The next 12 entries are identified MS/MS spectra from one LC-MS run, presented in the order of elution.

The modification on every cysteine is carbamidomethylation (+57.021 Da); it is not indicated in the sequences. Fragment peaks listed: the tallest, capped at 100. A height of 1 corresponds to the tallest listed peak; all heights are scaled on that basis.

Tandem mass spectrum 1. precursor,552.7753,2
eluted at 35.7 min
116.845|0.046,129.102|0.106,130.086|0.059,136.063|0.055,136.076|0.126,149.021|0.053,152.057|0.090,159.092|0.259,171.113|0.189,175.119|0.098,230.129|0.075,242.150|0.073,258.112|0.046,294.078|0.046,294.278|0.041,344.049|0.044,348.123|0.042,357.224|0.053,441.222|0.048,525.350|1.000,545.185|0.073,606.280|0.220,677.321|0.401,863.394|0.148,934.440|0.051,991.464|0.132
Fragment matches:
y1: 175.119
y5: 606.280
y6: 677.321
y7: 863.394
y8: 934.440
y9: 991.464
b2: 171.113
b3: 242.150
imm W: 159.092
Putative IDs:
1) LGAWASEQSR, near certain
Molecular formula: C47H73N15O16 | Precursor error: +0.1 ppm | Backbone bonds with an ion: 6 of 9 | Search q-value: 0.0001

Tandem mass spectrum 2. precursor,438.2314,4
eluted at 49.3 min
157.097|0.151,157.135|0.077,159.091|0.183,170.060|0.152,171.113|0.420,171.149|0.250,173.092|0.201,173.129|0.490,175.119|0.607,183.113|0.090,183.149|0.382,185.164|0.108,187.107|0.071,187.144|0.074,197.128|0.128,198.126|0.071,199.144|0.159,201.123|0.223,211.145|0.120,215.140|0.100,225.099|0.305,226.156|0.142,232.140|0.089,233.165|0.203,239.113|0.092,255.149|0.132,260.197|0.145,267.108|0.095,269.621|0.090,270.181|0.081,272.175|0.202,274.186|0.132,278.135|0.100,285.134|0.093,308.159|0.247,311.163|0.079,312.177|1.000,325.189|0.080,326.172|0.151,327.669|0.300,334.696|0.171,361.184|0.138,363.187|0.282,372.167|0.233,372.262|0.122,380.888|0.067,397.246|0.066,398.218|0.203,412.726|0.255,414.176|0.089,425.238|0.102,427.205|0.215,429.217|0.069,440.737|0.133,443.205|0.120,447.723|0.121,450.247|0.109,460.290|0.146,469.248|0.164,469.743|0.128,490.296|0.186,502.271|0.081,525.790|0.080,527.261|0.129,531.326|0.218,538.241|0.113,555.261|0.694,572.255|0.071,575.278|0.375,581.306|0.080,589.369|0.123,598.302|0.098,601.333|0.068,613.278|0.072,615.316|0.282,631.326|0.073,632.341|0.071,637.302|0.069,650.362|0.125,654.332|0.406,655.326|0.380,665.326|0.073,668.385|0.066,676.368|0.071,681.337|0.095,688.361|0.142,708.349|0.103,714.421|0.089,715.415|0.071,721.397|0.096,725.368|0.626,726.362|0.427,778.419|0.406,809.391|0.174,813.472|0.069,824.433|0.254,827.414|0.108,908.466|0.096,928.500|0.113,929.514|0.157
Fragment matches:
y1: 175.119
y2: 312.177
y3: 427.205
y4: 555.261
y4++: 278.135
y5: 654.332
y5++: 327.669
y6: 725.368
y6++: 363.187
y7: 824.433
y7++: 412.726
b3: 398.218
b4: 527.261
b5: 598.302
b6: 655.326
b7: 726.362
b8: 827.414
y4-NH3: 538.241
y4-NH3++: 269.621
b6-H2O: 637.302
b7-H2O: 708.349
b8-H2O: 809.391
b9-H2O: 908.466
a2: 233.165
VVA internal: 270.181
FHE internal: 414.176
Putative IDs:
1) LFHEAGATVVAVQDHR, near certain
Molecular formula: C77H120N24O23 | Precursor error: +0.4 ppm | Backbone bonds with an ion: 13 of 15 | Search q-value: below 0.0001

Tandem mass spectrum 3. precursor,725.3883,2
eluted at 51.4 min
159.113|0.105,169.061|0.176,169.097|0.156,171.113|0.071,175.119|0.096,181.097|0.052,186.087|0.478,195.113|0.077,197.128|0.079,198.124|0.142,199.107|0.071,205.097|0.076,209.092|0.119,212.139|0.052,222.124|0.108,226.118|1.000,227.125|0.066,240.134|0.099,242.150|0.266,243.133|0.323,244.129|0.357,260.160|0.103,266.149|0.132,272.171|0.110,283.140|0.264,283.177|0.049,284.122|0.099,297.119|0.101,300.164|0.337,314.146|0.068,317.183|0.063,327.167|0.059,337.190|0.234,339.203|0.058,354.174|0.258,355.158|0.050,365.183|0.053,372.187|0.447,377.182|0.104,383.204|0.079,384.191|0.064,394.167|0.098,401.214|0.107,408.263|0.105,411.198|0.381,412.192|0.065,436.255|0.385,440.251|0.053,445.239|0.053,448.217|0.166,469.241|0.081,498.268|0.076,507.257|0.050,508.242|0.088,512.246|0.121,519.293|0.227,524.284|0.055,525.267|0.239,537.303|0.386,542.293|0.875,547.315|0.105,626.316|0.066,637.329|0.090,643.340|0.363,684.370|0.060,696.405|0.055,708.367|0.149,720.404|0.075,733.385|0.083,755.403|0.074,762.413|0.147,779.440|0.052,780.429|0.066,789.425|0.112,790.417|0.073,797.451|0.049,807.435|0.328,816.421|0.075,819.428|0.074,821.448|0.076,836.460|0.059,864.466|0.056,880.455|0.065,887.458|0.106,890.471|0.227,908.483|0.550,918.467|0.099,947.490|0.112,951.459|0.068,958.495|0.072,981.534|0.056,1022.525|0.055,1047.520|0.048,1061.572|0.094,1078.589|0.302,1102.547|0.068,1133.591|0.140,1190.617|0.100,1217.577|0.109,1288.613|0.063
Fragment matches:
y2: 260.160
y3: 317.183
y4: 445.239
y5: 542.293
y6: 643.340
y10: 981.534
y11: 1078.589
b2: 244.129
b3: 372.187
b4: 469.241
b6: 637.329
b7: 708.367
b8: 807.435
b9: 908.483
b11: 1133.591
b12: 1190.617
y2-H2O: 242.150
y2-NH3: 243.133
y5-NH3: 525.267
y6-NH3: 626.316
b2-H2O: 226.118
b3-H2O: 354.174
b3-NH3: 355.158
b8-H2O: 789.425
b9-H2O: 890.471
a8: 779.440
PA internal: 169.097
AV internal: 171.113
TP-H2O internal: 181.097
QG internal: 186.087
PP internal: 195.113
TP internal: 199.107
PAA internal: 240.134
PPA internal: 266.149
PQG internal: 283.140
QGQ internal: 314.146
TPQ internal: 327.167
PPAA internal: 337.190
PAAV internal: 339.203
TPQG internal: 384.191
PQGQ internal: 411.198
PPAAV internal: 436.255
PAAVT internal: 440.251
PPAAVT internal: 537.303
Putative IDs:
1) DKQPPAAVTPQGQL, near certain
Molecular formula: C63H104N18O21 | Precursor error: -0.2 ppm | Backbone bonds with an ion: 10 of 13 | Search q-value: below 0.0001
Probably mixed in: SVNTEYASVPEPR (2+), giving y1 175.119, y2 272.171, y3 401.214, y4 498.268, y6 684.370, y7 755.403, y8 918.467

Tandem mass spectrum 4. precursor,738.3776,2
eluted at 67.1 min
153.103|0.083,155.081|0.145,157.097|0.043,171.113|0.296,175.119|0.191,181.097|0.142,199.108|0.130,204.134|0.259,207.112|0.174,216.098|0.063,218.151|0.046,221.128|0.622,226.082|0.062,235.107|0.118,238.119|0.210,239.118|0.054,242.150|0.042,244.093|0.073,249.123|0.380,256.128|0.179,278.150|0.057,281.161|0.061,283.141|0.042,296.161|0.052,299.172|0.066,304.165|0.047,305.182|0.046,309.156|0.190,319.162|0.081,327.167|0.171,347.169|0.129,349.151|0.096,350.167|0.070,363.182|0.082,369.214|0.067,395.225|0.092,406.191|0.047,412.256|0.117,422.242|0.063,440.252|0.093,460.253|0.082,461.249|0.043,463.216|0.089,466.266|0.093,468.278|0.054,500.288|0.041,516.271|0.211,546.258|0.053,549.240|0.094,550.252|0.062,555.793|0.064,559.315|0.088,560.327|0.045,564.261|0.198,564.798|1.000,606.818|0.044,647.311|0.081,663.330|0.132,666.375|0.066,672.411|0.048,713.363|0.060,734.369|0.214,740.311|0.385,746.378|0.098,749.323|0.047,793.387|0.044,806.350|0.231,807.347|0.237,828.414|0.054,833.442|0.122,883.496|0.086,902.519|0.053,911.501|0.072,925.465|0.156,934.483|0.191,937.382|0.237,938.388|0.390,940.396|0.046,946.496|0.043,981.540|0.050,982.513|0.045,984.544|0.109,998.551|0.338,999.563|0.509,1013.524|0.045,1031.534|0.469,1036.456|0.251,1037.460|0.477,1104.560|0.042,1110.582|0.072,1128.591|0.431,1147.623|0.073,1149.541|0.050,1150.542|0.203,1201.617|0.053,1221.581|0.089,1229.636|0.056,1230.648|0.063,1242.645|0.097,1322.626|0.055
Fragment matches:
y1: 175.119
y3: 347.169
y4: 460.253
y5: 559.315
y6: 672.411
y9: 998.551
b2: 235.107
b3: 349.151
y8-H2O: 883.496
y9-NH3: 981.540
y10-NH3: 1110.582
y10-NH3++: 555.793
a2: 207.112
Putative IDs:
1) YANEPTQLVIGDR, very likely
Molecular formula: C64H102N18O22 | Precursor error: -0.7 ppm | Backbone bonds with an ion: 8 of 12 | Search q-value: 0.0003
Probably mixed in: GPTAIVMGAEGEGMR (2+), giving b2 155.081, b3 256.128, b4 327.167, y3 363.182, b5 440.252, y7 749.323, y8 806.350, y9 937.382, y10 1036.456, y11 1149.541

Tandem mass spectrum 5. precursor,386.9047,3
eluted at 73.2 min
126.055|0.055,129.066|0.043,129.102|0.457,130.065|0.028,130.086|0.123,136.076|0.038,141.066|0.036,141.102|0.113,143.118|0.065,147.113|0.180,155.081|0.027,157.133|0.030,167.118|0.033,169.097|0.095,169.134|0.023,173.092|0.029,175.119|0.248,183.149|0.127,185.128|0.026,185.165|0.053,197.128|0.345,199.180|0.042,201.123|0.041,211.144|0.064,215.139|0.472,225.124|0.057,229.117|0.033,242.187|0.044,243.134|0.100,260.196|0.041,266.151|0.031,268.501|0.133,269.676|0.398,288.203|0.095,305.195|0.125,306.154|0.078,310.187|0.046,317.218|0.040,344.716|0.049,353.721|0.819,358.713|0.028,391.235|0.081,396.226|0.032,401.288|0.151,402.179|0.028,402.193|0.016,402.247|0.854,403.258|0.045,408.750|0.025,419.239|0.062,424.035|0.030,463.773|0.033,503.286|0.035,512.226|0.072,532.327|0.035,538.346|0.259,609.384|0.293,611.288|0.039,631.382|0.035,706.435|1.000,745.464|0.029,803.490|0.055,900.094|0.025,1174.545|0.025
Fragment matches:
y1: 175.119
y2: 288.203
y3: 401.288
y4: 538.346
y4++: 269.676
y5: 609.384
y5++: 305.195
y6: 706.435
y6++: 353.721
y7: 803.490
y7++: 402.247
y7+++: 268.501
b2: 243.134
b2-H2O: 225.124
a2: 215.139
PA-CO internal: 141.102
PA internal: 169.097
LP-CO internal: 183.149
LP internal: 211.144
PPA internal: 266.151
PAH internal: 306.154
PAHL internal: 419.239
PAHLI internal: 532.327
Putative IDs:
1) ELLPPAHLIR, near certain
Molecular formula: C54H91N15O13 | Precursor error: +0.2 ppm | Backbone bonds with an ion: 8 of 9 | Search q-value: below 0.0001

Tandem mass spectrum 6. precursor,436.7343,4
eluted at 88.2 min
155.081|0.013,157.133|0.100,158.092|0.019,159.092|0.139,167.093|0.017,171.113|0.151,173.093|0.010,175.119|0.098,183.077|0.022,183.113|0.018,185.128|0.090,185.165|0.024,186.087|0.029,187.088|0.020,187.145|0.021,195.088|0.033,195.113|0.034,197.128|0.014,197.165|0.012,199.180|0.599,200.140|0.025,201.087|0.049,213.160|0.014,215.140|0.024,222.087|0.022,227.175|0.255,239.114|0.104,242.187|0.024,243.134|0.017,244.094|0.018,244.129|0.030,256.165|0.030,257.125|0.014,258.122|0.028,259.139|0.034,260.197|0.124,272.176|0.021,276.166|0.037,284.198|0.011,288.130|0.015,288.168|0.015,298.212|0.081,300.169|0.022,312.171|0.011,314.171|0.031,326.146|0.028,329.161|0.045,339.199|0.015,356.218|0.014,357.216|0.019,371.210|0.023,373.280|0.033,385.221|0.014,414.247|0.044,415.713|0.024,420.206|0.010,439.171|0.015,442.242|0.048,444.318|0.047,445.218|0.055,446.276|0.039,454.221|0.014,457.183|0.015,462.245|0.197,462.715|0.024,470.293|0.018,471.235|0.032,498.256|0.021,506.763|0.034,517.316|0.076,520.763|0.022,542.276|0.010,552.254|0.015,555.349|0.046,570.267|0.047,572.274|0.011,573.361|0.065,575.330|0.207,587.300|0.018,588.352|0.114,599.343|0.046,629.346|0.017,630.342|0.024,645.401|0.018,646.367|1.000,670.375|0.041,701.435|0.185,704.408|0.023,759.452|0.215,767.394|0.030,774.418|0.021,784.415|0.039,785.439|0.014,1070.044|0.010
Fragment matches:
y2: 260.197
y3: 373.280
y3++: 187.145
y4: 444.318
y5: 573.361
y6: 704.408
b2: 239.114
b3: 326.146
b4: 457.183
b5: 570.267
b8++: 471.235
b9++: 520.763
y2-H2O: 242.187
y5-H2O: 555.349
b4-H2O: 439.171
b5-H2O: 552.254
b8-NH3++: 462.715
a5: 542.276
Putative IDs:
1) THSMLKDQVMEALLK, very likely
Molecular formula: C75H130N20O23S2 | Precursor error: +1.2 ppm | Backbone bonds with an ion: 10 of 14 | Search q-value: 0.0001

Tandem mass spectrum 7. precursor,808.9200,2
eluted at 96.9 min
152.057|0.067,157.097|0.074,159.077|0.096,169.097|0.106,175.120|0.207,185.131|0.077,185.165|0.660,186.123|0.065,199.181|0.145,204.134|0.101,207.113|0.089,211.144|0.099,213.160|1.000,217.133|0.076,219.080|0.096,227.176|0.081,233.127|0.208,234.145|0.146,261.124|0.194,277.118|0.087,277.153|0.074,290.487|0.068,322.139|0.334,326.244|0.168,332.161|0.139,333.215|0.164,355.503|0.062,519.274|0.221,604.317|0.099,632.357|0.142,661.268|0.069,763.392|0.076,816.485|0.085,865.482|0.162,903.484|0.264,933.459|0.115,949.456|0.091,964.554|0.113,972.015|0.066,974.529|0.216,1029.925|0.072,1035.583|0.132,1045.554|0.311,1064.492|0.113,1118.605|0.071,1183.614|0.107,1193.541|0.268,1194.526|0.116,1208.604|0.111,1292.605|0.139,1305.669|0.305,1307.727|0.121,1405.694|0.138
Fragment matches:
y2: 234.145
y3: 333.215
y9: 865.482
y10: 964.554
y11: 1035.583
b2: 159.077
b3: 322.139
Putative IDs:
1) SAYLM(+15.99)AVGGAAYLVSK, very likely
Molecular formula: C73H117N17O22S | Precursor error: -1.6 ppm | Backbone bonds with an ion: 7 of 15 | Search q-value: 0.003

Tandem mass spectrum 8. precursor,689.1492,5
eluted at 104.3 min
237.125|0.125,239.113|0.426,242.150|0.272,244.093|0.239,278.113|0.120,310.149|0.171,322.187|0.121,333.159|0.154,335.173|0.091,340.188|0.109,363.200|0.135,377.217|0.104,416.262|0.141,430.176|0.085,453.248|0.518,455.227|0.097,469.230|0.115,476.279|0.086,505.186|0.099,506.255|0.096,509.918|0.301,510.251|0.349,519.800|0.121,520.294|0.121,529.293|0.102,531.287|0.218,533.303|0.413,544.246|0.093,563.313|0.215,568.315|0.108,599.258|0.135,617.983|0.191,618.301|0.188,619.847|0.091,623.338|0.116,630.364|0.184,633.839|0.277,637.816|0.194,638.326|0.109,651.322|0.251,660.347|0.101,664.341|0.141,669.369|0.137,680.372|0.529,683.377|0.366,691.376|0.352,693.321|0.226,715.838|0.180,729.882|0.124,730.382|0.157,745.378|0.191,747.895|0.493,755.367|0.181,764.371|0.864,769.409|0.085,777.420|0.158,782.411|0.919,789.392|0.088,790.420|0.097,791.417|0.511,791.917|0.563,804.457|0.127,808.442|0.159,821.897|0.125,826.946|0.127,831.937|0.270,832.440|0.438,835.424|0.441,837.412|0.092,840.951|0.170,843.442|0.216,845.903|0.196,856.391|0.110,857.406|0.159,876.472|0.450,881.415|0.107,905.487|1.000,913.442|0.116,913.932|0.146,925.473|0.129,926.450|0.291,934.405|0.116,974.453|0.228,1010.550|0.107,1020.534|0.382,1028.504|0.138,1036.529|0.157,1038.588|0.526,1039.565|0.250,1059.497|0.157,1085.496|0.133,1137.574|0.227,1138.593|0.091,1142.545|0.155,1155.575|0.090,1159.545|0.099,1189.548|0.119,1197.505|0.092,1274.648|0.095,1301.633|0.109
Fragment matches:
y5: 623.338
y7: 835.424
y9: 1059.497
y11: 1301.633
y11++: 651.322
y12++: 715.838
y13++: 764.371
y13+++: 509.918
y14++: 845.903
y15++: 881.415
y17++: 974.453
y27^5: 618.301
b5: 630.364
b9: 1038.588
b9++: 519.800
b10++: 568.315
b11++: 633.839
b12++: 683.377
b13++: 747.895
b14++: 791.417
b15++: 840.951
b16++: 876.472
y13-H2O++: 755.367
b14-H2O++: 782.411
b15-H2O++: 831.937
b15-NH3++: 832.440
PEL internal: 340.188
PELE internal: 469.230
PMVES internal: 544.246
PELESH internal: 693.321
y13+++ isotope: 510.251
b14++ isotope: 791.917
Putative IDs:
1) RVVQFLASHPMVESVAYPELESHPDYELAK, near certain
Molecular formula: C156H237N39O47S | Precursor error: +0.6 ppm | Backbone bonds with an ion: 16 of 29 | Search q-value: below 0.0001

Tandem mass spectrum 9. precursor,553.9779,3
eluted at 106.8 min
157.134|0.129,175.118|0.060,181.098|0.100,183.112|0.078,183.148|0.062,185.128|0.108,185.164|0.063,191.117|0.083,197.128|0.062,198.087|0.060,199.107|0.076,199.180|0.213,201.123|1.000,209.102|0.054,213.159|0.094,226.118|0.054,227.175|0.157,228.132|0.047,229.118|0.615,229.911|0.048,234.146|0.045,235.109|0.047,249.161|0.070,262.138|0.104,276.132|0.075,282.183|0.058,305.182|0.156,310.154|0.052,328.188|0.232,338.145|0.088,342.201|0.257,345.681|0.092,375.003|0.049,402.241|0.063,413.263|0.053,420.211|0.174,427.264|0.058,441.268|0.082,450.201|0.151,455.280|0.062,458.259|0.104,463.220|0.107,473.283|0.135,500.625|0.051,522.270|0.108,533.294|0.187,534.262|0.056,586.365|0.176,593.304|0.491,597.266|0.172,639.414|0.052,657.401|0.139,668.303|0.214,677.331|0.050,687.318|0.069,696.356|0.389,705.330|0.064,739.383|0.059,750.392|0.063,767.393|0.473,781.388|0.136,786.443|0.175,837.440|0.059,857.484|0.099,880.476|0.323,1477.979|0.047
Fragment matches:
y1: 175.118
y3: 402.241
y4: 473.283
y5: 586.365
y6: 657.401
y7: 786.443
y8: 857.484
b2: 209.102
b3: 338.145
b4++: 226.118
b5: 522.270
b6: 593.304
b7++: 345.681
a3: 310.154
Putative IDs:
1) AHELAAPLAEALAQVR, near certain
Molecular formula: C73H122N22O22 | Precursor error: +0.9 ppm | Backbone bonds with an ion: 13 of 15 | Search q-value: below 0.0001
Probably mixed in: DLLAYLDASK (2+), giving b2 229.118, y2 234.146, y3 305.182, b3 342.201, y4 420.211, y5 533.294, y6 696.356, y7 767.393, y8 880.476

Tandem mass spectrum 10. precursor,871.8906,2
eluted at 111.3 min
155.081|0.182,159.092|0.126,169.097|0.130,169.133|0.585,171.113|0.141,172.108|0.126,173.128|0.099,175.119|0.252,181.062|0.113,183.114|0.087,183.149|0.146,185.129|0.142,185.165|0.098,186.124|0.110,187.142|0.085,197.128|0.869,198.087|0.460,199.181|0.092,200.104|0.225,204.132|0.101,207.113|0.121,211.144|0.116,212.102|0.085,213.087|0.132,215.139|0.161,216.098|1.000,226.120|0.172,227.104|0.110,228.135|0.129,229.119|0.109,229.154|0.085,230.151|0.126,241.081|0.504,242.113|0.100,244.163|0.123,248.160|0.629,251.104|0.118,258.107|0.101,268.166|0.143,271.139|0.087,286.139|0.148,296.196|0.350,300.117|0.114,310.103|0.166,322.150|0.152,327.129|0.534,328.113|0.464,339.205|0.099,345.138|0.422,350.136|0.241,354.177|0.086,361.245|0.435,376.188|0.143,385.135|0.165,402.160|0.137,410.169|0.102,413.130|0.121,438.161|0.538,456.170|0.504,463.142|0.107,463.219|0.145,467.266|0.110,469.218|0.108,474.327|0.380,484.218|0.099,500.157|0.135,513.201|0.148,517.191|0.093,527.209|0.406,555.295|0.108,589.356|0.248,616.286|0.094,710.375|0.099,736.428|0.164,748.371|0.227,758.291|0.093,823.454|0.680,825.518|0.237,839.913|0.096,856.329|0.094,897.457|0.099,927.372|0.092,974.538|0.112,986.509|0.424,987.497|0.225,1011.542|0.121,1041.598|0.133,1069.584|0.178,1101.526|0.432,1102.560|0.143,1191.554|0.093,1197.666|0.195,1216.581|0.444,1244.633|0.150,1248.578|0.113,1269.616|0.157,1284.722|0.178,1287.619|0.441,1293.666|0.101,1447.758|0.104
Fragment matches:
y2: 248.160
y3: 361.245
y4: 474.327
y5: 589.356
y6: 736.428
y7: 823.454
y8: 986.509
y10: 1216.581
y11: 1287.619
b2: 241.081
b3: 328.113
b4: 456.170
b5: 527.209
y2-H2O: 230.151
y11-H2O: 1269.616
b3-H2O: 310.103
b4-H2O: 438.161
a2: 213.087
a3: 300.117
ESQ-H2O internal: 327.129
ESQ internal: 345.138
SFD internal: 350.136
FDL internal: 376.188
SQAD internal: 402.160
SFDL internal: 463.219
Putative IDs:
1) (-17.03)-QESQADDYSFDLLTK, near certain
Molecular formula: C76H111N17O30 | Precursor error: -0.9 ppm | Backbone bonds with an ion: 11 of 14 | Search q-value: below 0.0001

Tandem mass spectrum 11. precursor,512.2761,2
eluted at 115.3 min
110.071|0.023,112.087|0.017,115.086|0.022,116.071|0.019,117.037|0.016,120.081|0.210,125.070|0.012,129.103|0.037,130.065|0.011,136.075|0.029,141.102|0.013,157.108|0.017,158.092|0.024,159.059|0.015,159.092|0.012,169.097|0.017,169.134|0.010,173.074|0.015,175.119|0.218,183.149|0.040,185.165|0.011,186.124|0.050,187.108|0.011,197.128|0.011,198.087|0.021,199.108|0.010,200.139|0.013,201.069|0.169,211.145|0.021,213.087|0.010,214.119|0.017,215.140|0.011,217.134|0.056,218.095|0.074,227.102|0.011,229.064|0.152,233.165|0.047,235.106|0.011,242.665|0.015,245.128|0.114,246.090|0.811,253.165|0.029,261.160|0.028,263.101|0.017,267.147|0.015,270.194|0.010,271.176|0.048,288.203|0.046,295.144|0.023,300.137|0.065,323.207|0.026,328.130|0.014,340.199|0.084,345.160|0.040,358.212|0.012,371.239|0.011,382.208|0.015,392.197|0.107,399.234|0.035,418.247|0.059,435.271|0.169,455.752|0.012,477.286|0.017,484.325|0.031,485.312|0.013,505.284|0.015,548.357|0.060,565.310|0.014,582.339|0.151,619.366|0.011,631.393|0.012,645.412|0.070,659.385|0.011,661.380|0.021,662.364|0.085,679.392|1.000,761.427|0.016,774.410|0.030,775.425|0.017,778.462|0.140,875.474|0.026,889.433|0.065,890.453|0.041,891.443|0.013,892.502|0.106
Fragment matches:
y1: 175.119
y2: 288.203
y3: 435.271
y4: 582.339
y5: 679.392
y5++: 340.199
y6: 778.462
y7: 892.502
b2: 246.090
b3: 345.160
y1-H2O: 157.108
y1-NH3: 158.092
y2-NH3: 271.176
y3-NH3: 418.247
y4-NH3: 565.310
y5-NH3: 662.364
y6-NH3: 761.427
y7-NH3: 875.474
b2-NH3: 229.064
b3-NH3: 328.130
a2: 218.095
VP-CO internal: 169.134
NV-CO internal: 186.124
VP internal: 197.128
NV internal: 214.119
PF-CO internal: 217.134
FL-CO internal: 233.165
PF internal: 245.128
FL internal: 261.160
FF-CO internal: 267.147
FF internal: 295.144
PFF internal: 392.197
PFFL internal: 505.284
imm R-NH3: 112.087
imm F: 120.081
Putative IDs:
1) MNVPFFLR, near certain
Molecular formula: C49H74N12O10S | Precursor error: +0.5 ppm | Backbone bonds with an ion: 7 of 7 | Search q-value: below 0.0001
Probably mixed in: LREIFDDPLFIR (3+), giving b2 270.194, b3 399.234, y4 548.357, y5 645.412, b5 659.385, b6 774.410

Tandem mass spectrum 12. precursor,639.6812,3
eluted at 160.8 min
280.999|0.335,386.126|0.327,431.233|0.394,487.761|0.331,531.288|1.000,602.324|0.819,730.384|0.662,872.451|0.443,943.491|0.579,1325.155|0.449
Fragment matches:
y5: 531.288
y6: 602.324
y7: 730.384
y9: 872.451
y10: 943.491
Putative IDs:
1) YTAPLMALLAAAQAGGEIR, very likely
Molecular formula: C85H141N23O25S | Precursor error: +1.5 ppm | Backbone bonds with an ion: 5 of 18 | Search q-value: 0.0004

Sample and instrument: Organism of origin: Cupriavidus metallidurans CH34. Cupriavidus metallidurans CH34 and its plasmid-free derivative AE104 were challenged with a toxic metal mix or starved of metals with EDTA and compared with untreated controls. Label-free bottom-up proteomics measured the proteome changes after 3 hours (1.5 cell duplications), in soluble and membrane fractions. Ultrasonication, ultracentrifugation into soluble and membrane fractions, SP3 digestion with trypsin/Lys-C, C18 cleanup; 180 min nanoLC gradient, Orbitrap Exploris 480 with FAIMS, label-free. Proteins were subjected to digestion with trypsin. Instrument and fragmentation method: Orbitrap Exploris 480, HCD.